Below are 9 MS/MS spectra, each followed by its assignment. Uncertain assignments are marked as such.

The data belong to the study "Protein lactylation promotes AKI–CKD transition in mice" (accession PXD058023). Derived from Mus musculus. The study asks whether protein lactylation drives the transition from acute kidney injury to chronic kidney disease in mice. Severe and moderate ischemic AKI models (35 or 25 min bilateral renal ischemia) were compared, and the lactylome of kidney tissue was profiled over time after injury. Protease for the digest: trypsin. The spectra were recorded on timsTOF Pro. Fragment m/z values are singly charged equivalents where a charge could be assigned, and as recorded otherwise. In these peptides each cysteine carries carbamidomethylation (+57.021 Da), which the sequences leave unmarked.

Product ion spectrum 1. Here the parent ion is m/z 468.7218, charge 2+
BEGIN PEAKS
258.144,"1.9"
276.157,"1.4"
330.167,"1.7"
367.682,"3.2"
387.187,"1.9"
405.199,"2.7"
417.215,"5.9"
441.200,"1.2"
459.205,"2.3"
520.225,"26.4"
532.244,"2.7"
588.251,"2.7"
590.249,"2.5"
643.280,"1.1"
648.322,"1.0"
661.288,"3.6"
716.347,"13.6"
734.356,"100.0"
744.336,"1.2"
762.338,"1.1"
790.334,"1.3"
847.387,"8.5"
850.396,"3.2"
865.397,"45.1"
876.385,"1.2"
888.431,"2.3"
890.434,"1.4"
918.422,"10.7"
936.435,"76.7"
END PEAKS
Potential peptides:
1) AMK(+86.04)DEEK (0.90)
Modifications: hydroxyisobutyrylation on K3
Intensity explained: 93%
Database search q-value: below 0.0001
Stretches of unproven order: none
Ions assigned: y2 (276.16) | y3 (405.20) | y4 (520.23) | y5 (734.36) | y5^2+ (367.68) | y6 (865.40) | b3 (417.22) | b4 (532.24) | b5 (661.29) | b6 (790.33) | y2-18 (258.14) | y3-18 (387.19) | y5-18 (716.35) | y6-18 (847.39) | b5-18 (643.28) | a6 (762.34) | precursor (936.44) | internal-K(+86.04)D (330.17) | internal-K(+86.04)DEE (588.25) | internal-MK(+86.04)DE (590.25)

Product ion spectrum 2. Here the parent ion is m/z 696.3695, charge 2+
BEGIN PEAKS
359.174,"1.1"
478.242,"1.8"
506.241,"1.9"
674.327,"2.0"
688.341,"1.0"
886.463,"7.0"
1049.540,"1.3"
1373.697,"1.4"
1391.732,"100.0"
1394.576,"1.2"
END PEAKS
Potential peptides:
1) KVDWLTEK(+86.04)MR (0.30)
2) K(+86.04)VDWLTEKMR (0.05)
These differ only in where the modification sits.
Ions assigned (top candidate): y7 (1049.54) | precursor (1391.73)

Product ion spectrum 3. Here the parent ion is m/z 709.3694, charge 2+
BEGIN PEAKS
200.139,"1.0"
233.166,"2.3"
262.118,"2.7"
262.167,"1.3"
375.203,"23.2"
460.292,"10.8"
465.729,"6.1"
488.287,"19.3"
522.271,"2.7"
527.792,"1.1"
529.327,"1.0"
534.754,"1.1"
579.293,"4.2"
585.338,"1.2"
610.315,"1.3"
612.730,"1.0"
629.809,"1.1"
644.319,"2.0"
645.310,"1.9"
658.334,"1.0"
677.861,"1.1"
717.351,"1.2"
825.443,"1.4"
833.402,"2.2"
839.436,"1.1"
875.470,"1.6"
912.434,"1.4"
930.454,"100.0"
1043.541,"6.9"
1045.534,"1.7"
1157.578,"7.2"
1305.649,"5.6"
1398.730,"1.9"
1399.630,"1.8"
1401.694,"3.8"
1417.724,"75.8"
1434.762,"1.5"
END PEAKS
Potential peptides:
1) IFNIPDEK(+86.04)EAR (0.65)
Ions assigned: y6 (833.40) | y7 (930.45) | y7^2+ (465.73) | y9 (1157.58) | y9^2+ (579.29) | b3 (375.20) | b4 (488.29) | b5 (585.34) | b8 (1043.54) | b8^2+ (522.27) | y7-18 (912.43) | y10-17^2+ (644.32) | a2 (233.17) | a4 (460.29) | precursor (1417.72) | internal-FN (262.12)

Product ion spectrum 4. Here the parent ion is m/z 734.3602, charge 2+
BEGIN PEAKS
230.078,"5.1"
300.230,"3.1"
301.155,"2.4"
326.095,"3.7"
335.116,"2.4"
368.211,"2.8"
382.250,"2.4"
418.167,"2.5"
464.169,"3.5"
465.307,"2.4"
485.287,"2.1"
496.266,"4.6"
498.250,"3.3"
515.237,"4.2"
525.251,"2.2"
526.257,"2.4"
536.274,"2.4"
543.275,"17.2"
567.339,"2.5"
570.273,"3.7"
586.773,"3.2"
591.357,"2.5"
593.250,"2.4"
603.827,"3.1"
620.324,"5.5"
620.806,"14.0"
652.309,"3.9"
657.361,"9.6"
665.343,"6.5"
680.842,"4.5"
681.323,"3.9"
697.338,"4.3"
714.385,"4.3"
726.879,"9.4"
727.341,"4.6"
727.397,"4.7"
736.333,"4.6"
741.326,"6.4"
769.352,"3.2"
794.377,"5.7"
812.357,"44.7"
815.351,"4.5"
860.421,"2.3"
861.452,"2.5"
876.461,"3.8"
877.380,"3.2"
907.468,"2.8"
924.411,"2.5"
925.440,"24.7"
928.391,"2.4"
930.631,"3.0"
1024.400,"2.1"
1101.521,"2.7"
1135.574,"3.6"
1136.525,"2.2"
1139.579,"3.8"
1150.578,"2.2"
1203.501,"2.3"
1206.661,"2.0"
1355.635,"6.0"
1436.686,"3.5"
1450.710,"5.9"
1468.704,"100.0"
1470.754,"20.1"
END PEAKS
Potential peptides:
1) DNVK(+86.04)IAMDQYGK (0.90)
Modifications: hydroxyisobutyrylation on K4
Intensity explained: 28%
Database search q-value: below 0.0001
Taxon: Mus musculus
Stretches of unproven order: D1-N2, M7-Q9, Y10-K12
Ions assigned: y6 (741.33) | y7 (812.36) | y8 (925.44) | y9 (1139.58) | b2 (230.08) | b4 (543.28) | b6 (727.40) | b9 (1101.52) | y5-17 (593.25) | b4-17 (526.26) | b11-18^2+ (652.31) | a3 (301.16)

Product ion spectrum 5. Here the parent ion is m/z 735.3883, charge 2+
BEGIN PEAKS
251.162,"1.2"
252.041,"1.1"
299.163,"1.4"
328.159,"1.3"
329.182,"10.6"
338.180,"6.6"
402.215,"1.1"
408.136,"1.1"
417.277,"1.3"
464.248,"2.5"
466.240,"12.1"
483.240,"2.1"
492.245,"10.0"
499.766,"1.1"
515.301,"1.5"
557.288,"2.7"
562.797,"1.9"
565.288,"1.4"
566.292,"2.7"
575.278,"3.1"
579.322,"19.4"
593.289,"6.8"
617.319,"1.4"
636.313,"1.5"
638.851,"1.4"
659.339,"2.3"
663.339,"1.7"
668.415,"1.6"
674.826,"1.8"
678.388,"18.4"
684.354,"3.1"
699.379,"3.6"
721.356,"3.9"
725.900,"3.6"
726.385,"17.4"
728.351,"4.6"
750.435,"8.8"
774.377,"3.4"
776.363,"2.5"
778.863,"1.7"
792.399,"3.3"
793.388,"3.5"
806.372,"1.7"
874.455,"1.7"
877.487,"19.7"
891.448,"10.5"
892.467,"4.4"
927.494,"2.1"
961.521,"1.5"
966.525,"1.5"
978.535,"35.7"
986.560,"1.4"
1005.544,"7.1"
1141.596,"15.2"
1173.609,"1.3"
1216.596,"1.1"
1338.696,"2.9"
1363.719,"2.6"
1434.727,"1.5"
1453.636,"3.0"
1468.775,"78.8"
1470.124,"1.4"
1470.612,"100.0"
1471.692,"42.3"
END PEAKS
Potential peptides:
1) GGK(+86.04)YTQAVIQYR (0.90)
Modifications: hydroxyisobutyrylation on K3
Intensity explained: 39%
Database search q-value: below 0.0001
Taxon: Mus musculus
Stretches of unproven order: G1-K3, Y11-R12
Ions assigned: y2 (338.18) | y3 (466.24) | y4 (579.32) | y5 (678.39) | y7 (877.49) | y8 (978.54) | y9 (1141.60) | b3 (329.18) | b4 (492.25) | b5 (593.29) | b6 (721.36) | b7 (792.40) | b8 (891.45) | y8-17 (961.52) | y9-17^2+ (562.80) | y10-17 (1338.70) | b5-18 (575.28) | b7-18 (774.38) | a4 (464.25) | precursor-18^2+ (726.39)

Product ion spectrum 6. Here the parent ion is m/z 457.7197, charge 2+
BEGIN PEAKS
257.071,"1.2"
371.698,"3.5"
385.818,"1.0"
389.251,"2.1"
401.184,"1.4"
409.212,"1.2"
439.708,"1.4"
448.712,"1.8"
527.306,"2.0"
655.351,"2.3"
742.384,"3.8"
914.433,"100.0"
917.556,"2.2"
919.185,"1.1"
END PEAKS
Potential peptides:
1) GDSEHK(+86.04)R (0.40)
Ions assigned: y2 (389.25) | y4 (655.35) | y5 (742.38) | y5^2+ (371.70) | precursor-18^2+ (448.71) | precursor (914.43)

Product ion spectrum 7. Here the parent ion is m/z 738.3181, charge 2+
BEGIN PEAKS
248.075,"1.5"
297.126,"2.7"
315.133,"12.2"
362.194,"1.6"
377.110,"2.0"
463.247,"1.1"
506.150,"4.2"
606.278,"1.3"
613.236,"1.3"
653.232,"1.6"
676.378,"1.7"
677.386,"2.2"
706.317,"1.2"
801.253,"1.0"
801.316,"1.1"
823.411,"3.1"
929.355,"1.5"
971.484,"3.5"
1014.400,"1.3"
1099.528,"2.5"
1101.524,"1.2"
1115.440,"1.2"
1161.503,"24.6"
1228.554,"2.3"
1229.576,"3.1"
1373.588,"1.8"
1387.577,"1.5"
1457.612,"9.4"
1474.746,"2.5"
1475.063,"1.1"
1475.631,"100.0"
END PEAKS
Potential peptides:
1) SCEEFM(+15.99)K(+86.04)TWR (0.40)
Ions assigned: y4 (676.38) | y5 (823.41) | y7 (1099.53) | y8 (1228.55) | b2 (248.08) | b3 (377.11) | b4 (506.15) | b5 (653.23) | b7 (1014.40) | b8 (1115.44) | y8-17^2+ (606.28) | precursor-64^2+ (706.32) | precursor (1475.63)

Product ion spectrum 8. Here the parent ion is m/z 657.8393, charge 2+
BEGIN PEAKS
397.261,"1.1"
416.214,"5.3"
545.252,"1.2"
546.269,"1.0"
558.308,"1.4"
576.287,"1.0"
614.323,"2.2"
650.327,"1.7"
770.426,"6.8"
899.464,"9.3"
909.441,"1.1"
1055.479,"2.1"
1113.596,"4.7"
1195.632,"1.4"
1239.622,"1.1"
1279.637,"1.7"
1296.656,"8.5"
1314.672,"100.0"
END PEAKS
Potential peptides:
1) SNK(+86.04)EIMEHIK (0.90)
Modifications: hydroxyisobutyrylation on K3
Intensity explained: 87%
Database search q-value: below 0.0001
Taxon: Mus musculus
Stretches of unproven order: I5-H8, I9-K10
Ions assigned: y6 (770.43) | y7 (899.46) | y8 (1113.60) | y9^2+ (614.32) | b3 (416.21) | b4 (545.25) | b8 (1055.48) | precursor (1314.67)

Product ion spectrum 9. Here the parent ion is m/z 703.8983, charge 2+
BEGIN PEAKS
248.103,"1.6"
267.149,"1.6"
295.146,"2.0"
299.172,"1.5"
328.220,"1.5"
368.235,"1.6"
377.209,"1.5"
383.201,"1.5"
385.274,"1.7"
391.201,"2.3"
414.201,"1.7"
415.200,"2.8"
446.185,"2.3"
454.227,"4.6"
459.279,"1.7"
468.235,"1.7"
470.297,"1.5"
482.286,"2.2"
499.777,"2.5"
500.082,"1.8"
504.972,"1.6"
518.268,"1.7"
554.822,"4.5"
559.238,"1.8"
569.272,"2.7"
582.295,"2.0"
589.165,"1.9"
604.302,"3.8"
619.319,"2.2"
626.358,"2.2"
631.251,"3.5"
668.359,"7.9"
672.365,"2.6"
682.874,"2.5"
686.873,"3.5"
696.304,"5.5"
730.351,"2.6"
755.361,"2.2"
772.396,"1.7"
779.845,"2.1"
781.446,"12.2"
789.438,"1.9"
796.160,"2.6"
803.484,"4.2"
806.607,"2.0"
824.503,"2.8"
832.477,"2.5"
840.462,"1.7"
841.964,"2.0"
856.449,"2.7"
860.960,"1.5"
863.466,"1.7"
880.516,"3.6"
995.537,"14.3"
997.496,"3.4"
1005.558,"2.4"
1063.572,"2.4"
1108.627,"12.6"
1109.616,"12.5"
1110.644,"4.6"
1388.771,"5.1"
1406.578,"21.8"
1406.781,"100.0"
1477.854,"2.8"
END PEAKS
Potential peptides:
1) GAGIIDVIK(+86.04)SGYK (0.85)
Modifications: hydroxyisobutyrylation on K9
Intensity explained: 20%
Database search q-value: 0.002
Taxon: Mus musculus
Stretches of unproven order: G1-I4, S10-K13
Ions assigned: y4 (454.23) | y5 (668.36) | y6 (781.45) | y7 (880.52) | y8 (995.54) | y9 (1108.63) | y9^2+ (554.82) | b4 (299.17) | b7 (626.36)